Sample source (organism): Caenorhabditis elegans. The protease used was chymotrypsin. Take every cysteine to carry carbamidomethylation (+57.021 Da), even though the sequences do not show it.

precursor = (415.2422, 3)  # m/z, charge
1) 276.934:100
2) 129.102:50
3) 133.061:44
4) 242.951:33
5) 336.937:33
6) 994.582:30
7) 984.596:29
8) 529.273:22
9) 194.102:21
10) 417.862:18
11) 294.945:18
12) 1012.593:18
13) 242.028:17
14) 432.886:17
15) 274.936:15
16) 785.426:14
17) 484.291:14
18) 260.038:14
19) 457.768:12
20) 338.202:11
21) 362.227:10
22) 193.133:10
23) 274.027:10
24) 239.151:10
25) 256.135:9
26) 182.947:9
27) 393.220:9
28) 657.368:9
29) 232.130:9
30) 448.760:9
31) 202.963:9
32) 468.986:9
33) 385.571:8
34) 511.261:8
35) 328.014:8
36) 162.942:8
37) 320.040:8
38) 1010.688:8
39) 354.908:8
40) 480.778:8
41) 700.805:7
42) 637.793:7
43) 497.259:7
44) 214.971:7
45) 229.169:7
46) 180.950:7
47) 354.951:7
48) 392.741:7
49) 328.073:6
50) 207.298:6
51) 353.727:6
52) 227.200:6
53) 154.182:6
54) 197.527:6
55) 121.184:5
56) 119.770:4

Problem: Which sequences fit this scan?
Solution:
1) ERKDKQKVVN [99%]

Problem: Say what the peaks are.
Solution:
y(1) 133.061
y(2) 232.130
b(4) 529.273
b(5) 657.368
b(6) 785.426
b(6) 2+ 393.220
b(8) 1012.593
b(4)-H2O 511.261
b(4)-H2O 2+ 256.135
b(8)-H2O 994.582
a(8) 984.596